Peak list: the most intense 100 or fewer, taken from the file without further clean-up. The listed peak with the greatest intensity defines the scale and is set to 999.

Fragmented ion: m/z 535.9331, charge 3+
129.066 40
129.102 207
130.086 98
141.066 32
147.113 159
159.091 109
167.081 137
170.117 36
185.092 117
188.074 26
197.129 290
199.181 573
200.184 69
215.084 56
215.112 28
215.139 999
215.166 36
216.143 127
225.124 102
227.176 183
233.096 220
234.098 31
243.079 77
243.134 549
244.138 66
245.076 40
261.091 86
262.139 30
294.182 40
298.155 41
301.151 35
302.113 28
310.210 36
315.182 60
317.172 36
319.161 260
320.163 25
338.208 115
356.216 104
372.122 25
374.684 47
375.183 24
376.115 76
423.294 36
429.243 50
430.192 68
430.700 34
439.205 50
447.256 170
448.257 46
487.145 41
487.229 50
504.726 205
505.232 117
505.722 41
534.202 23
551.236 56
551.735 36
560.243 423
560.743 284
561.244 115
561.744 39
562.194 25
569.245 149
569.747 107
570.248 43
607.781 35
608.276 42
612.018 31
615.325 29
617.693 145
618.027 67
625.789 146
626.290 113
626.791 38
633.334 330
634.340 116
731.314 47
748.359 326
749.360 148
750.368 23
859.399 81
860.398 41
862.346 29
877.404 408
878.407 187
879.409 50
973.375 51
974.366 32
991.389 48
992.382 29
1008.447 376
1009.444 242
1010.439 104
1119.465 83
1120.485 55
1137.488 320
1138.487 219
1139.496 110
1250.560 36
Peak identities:
  147.113 y1 +K
  262.139 y2 +D
  319.161 y3 +G
  447.256 y4 +K
  633.334 y5 +W
  317.172 y5^2
  748.359 y6 +D
  374.684 y6^2
  877.404 y7 +E
  439.205 y7^2
  1008.447 y8 +M
  504.726 y8^2
  1137.488 y9 +E
  569.245 y9^2
  1250.560 y10 +I
  625.789 y10^2
  243.134 b2 +EL
  356.216 b3 +L
  129.102 y1-H2O
  130.086 y1-NH3
  301.151 y3-H2O
  429.243 y4-H2O
  615.325 y5-H2O
  859.399 y7-H2O
  1119.465 y9-H2O
  560.243 y9-H2O^2
  225.124 b2-H2O
  338.208 b3-H2O
  215.139 a2
  199.181 int(LL-CO)
  227.176 int(LL)
  233.096 int(EM-CO)
  243.079 int(EM-H2O)
  245.076 int(ED)
  261.091 int(EM)
  302.113 int(DW)
  315.182 int(WK)
  376.115 int(MED)
  487.229 int(DWKG)
  562.194 int(MEDW)
  159.091 imm(W)
  200.184 int(LL-CO) M+1
  216.143 a2 M+1
  234.098 int(EM-CO) M+1
  244.138 b2 M+1
  320.163 y3 M+1
  375.183 y6^2 M+1
  448.257 y4 M+1
  505.232 y8^2 M+1
  560.743 y9-H2O^2 M+1
  561.244 y9-H2O^2 M+2
  561.744 y9-H2O^2 M+3
  569.747 y9^2 M+1
  570.248 y9^2 M+2
  626.290 y10^2 M+1
  626.791 y10^2 M+2
  634.340 y5 M+1
  749.360 y6 M+1
  750.368 y6 M+2
  860.398 y7-H2O M+1
  878.407 y7 M+1
  879.409 y7 M+2
  1009.444 y8 M+1
  1010.439 y8 M+2
  1138.487 y9 M+1
  1139.496 y9 M+2
Hits:
1. ELLIEMEDWKGDK: 99%
Modifications: none
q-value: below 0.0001
Protein match: Fibrinogen beta chain (FGB, P02675)
Position in protein: 339-351
Organism: Homo sapiens
Precursor neutral mass: 1604.777 Da

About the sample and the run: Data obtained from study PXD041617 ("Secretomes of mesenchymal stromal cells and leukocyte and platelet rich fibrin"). The sample was prepared from Homo sapiens. Recorded for this sample: material: L-PRF conditioned medium; extract: conditioned medium, 3 kDa ultrafiltration. Digested with trypsin. Peptides were fragmented with HCD and the spectra were recorded on LTQ Orbitrap Elite.